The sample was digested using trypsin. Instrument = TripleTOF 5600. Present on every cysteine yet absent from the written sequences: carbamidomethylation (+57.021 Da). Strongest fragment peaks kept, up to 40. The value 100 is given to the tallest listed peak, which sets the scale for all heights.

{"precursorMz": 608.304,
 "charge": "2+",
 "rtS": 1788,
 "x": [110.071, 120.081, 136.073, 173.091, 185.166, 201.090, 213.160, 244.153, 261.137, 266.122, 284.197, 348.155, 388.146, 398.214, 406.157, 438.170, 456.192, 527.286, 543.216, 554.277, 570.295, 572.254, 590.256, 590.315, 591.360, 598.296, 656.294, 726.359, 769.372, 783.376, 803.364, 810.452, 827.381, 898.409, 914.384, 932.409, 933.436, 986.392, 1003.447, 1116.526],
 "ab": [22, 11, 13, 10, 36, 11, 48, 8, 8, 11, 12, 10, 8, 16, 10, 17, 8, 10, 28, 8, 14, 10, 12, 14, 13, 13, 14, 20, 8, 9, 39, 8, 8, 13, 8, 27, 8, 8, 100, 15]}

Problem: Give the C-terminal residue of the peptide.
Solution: S (serine).

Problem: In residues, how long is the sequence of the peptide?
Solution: 11 amino acid residues.

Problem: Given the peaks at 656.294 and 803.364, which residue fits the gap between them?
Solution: The separation is 147.070, consistent with phenylalanine (F) at residue mass 147.068.

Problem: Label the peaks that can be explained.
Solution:
406.157	y4
543.216	y5
656.294	y6
803.364	y7
932.409	y8
1003.447	y9
1116.526	y10
213.160	b2
284.197	b3
810.452	b7
388.146	y4-H2O
185.166	a2
266.122	internal HQ
348.155	internal AEF
438.170	internal HQGD
110.071	imm. H
120.081	imm. F

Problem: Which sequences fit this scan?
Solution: VLAEFLHQGDS
Match confidence: almost certain

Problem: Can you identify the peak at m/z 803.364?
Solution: m/z 803.364 is y7: the last 7 residues (FLHQGDS), charge 1+.

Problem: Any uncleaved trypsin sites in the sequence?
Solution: None were missed.

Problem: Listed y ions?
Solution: y4, y5, y6, y7, y8, y9 and y10.